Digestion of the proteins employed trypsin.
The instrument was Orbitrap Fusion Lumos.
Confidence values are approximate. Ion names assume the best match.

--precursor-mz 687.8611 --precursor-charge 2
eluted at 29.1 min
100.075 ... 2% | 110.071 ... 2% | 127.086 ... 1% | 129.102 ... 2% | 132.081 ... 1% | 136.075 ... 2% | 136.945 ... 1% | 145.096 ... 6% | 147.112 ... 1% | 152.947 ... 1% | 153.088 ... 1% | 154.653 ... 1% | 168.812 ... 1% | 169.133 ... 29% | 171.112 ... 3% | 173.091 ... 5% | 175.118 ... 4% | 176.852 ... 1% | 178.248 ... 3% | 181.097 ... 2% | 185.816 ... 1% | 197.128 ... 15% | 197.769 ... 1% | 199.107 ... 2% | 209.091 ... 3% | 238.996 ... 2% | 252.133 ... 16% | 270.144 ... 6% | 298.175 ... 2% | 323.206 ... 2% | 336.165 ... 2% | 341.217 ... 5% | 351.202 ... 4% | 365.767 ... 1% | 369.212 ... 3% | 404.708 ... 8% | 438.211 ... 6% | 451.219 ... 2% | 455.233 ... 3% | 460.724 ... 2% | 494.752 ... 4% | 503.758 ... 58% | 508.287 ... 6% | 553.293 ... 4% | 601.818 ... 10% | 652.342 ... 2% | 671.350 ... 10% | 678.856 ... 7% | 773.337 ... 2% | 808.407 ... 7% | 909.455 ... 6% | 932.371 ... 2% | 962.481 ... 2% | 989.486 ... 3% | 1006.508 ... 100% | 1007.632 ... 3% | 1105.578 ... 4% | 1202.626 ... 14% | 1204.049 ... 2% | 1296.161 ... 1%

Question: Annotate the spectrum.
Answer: 175.118 = y1 +R; 508.287 = y4 +GIY; 671.350 = y5 +Y; 808.407 = y6 +H; 404.708 = y6++; 909.455 = y7 +T; 455.233 = y7++; 1006.508 = y8 +P; 503.758 = y8++; 1105.578 = y9 +V; 553.293 = y9++; 1202.626 = y10 +P; 601.818 = y10++; 652.342 = y11++ +T; 173.091 = b2 +AT; 270.144 = b3 +P; 369.212 = b4 +V; 989.486 = y8-NH3; 494.752 = y8-H2O++; 252.133 = b3-H2O; 351.202 = b4-H2O; 145.096 = a2; 341.217 = a4; 678.856 = parent-H2O++; 169.133 = int PV-CO; 171.112 = int GI; 181.097 = int TP-H2O; 197.128 = int PV; 199.107 = int TP; 298.175 = int TPV; 336.165 = int PTH; 110.071 = Imm-H; 136.075 = Imm-Y

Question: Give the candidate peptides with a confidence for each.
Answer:
1) ATPVPTHYGIYR - near certain, 99%

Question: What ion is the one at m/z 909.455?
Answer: m/z 909.455 is identified as y7, representing the last 7 residues (THYGIYR), charge 1+.

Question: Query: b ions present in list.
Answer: b2, b3 and b4.

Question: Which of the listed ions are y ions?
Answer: y1, y4, y5, y6, y7, y8, y9, y10 and y11.